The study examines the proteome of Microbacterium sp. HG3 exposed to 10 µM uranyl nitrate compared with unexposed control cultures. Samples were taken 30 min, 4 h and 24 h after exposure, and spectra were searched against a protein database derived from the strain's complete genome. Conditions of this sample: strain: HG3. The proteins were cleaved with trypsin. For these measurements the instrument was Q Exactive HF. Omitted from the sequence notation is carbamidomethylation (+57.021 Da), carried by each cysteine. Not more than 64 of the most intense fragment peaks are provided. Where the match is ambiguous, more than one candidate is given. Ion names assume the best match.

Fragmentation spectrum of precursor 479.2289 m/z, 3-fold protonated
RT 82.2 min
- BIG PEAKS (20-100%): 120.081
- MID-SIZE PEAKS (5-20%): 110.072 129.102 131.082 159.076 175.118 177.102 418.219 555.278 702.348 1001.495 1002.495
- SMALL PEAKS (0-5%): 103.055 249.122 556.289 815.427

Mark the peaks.
120.081	immonium F
159.076	b2
418.219	y3
131.082	a2
702.348	y5
555.278	y4
175.118	y1
110.072	immonium H
1002.495	y8 isotope
1001.495	y8
815.427	y6

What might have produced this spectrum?
TGFEDALFHGWR (confidence 0.99)